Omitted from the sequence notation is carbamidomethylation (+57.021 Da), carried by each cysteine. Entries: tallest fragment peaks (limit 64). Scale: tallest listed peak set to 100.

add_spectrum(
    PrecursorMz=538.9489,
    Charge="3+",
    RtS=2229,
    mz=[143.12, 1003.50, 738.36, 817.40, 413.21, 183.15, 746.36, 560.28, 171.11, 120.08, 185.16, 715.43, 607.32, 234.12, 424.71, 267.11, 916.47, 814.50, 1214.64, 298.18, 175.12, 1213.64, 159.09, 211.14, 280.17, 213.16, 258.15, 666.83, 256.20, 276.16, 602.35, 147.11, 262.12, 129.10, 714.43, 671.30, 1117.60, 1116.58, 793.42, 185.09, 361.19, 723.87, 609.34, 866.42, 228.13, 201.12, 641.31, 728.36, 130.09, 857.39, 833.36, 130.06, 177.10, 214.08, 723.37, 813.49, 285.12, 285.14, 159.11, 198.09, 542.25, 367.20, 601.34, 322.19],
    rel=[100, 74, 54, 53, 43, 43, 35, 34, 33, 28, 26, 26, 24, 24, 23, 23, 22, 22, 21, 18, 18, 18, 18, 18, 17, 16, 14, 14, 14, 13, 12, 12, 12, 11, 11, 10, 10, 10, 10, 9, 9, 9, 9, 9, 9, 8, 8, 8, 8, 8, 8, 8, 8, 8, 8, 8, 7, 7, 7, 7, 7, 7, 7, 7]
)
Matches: {"VAGSSPISVAWFHEK": 0.99}
Modifications: none | Formula: C75H111N19O21 | Precursor mass error: +2.9 ppm | Explained intensity: 63% | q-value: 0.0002 | Neutral mass: 1613.825 Da | Order not fixed by the main ion series: V1-A2
Interpreted peaks: 143.12 a2; 1003.50 y8; 817.40 y6; 413.21 y3; 183.15 internal PI-CO; 746.36 y5; 560.28 y4; 171.11 b2; 120.08 Imm-F; 607.32 y10²⁺; 267.11 internal HE; 916.47 y7; 1214.64 y10 isotope; 298.18 internal SPI; 1213.64 y10; 159.09 Imm-W; 211.14 internal PI; 280.17 internal SPI-H2O; 258.15 y2-H2O; 276.16 y2; 147.11 y1; 129.10 y1-H2O; 1117.60 y9 isotope; 1116.58 y9; 185.09 internal SP; 228.13 b3; 201.12 internal IS; 728.36 y5-H2O; 130.09 y1-NH3; 542.25 internal AWFH
Likely also present: NFVINVVNR, charge 2, m/z 537.81; its peaks: 175.12 y1; 262.12 b2; 361.19 b3; 601.34 y5; 714.43 y6; 813.49 y7

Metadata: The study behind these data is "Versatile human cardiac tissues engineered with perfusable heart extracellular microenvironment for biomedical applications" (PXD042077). Biological source: Sus scrofa domesticus. Peptides were generated by digestion with trypsin. MS/MS on Q Exactive HF, fragmentation by HCD.